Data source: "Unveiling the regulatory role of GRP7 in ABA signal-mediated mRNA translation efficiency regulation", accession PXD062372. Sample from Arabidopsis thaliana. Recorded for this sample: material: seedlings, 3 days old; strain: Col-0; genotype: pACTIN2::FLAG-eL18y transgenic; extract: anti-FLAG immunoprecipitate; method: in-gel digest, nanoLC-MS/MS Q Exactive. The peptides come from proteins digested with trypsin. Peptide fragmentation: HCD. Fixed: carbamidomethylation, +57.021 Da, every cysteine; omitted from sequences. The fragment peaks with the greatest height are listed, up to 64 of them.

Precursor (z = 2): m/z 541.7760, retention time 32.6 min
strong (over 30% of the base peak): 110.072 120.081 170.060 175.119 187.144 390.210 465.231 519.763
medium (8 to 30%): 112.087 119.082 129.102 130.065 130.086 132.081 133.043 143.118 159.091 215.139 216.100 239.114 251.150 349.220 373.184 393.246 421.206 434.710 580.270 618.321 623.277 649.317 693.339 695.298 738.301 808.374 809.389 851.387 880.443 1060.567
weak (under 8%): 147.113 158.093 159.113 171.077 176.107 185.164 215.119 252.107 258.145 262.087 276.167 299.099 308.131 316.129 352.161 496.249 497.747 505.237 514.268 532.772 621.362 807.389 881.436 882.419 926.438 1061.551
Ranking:
1. FKNMATTNR | 0.45
2. RTFKCDQK | 0.05
3. none of these | 0.50
Precursor neutral mass: 1081.537 Da
Fragment assignments for the leading candidate: 120.081 (immonium F), 390.210 (b3+), 175.119 (y1+), 693.339 (b6+), 373.184 (b3-NH3+), 112.087 (immonium R-NH3), 807.389 (y7+), 532.772 (precursor-H2O++), 158.093 (y1-NH3+), 276.167 (b2+)